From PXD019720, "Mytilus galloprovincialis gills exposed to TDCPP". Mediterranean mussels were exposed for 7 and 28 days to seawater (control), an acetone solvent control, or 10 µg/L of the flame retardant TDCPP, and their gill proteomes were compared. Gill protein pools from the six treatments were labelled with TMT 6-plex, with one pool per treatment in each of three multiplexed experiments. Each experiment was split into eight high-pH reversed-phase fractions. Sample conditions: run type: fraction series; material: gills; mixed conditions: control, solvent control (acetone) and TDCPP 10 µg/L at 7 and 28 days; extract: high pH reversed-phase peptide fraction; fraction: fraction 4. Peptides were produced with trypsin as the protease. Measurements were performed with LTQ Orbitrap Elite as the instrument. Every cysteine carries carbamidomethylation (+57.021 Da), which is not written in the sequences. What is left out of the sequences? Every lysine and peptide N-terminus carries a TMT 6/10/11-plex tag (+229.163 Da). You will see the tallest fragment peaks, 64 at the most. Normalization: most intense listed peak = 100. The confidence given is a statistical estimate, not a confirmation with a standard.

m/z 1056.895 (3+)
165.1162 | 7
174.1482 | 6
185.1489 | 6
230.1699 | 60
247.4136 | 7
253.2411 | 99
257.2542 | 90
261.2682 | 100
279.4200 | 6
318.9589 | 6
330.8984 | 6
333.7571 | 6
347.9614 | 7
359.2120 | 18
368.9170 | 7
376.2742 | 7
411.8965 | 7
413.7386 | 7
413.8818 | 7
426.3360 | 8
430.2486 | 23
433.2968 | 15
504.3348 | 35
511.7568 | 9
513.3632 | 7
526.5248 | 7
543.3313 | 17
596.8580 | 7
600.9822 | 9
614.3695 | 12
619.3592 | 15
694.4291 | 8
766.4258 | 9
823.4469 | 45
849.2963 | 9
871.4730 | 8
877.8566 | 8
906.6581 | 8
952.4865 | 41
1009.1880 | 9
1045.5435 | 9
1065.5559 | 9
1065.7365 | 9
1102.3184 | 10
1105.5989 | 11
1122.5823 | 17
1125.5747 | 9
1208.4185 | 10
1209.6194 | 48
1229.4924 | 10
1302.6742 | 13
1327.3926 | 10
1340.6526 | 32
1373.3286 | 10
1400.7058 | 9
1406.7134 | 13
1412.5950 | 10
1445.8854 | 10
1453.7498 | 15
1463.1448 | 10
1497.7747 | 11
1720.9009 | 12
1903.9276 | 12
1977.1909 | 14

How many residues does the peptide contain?
23 residues.

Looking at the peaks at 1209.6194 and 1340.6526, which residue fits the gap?
That is a gap of 131.0332, so it matches methionine (M) (residue mass 131.0405).

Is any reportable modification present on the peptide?
No modification to report.

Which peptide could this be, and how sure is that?
EAIAQEKTEQELMSGIEGFDAGK - 99%

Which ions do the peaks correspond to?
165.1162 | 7 unknown
174.1482 | 6 unknown
185.1489 | 6 unknown
230.1699 | 60 whole tag
247.4136 | 7 unknown
253.2411 | 99 unknown
257.2542 | 90 unknown
261.2682 | 100 unknown
279.4200 | 6 unknown
318.9589 | 6 unknown
330.8984 | 6 unknown
333.7571 | 6 unknown
347.9614 | 7 unknown
359.2120 | 18 b1
368.9170 | 7 unknown
376.2742 | 7 y1
411.8965 | 7 unknown
413.7386 | 7 unknown
413.8818 | 7 unknown
426.3360 | 8 unknown
430.2486 | 23 b2
433.2968 | 15 y2
504.3348 | 35 y3
511.7568 | 9 unknown
513.3632 | 7 unknown
526.5248 | 7 unknown
543.3313 | 17 b3
596.8580 | 7 unknown
600.9822 | 9 unknown
614.3695 | 12 b4
619.3592 | 15 y4
694.4291 | 8 unknown
766.4258 | 9 y5
823.4469 | 45 y6
849.2963 | 9 unknown
871.4730 | 8 b6
877.8566 | 8 unknown
906.6581 | 8 unknown
952.4865 | 41 y7
1009.1880 | 9 unknown
1045.5435 | 9 unknown
1065.5559 | 9 unknown
1065.7365 | 9 unknown
1102.3184 | 10 unknown
1105.5989 | 11 unknown
1122.5823 | 17 y9
1125.5747 | 9 unknown
1208.4185 | 10 unknown
1209.6194 | 48 y10
1229.4924 | 10 unknown
1302.6742 | 13 unknown
1327.3926 | 10 unknown
1340.6526 | 32 y11
1373.3286 | 10 unknown
1400.7058 | 9 unknown
1406.7134 | 13 unknown
1412.5950 | 10 unknown
1445.8854 | 10 unknown
1453.7498 | 15 y12
1463.1448 | 10 unknown
1497.7747 | 11 unknown
1720.9009 | 12 unknown
1903.9276 | 12 unknown
1977.1909 | 14 unknown

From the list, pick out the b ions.
b1, b2, b3, b4 and b6.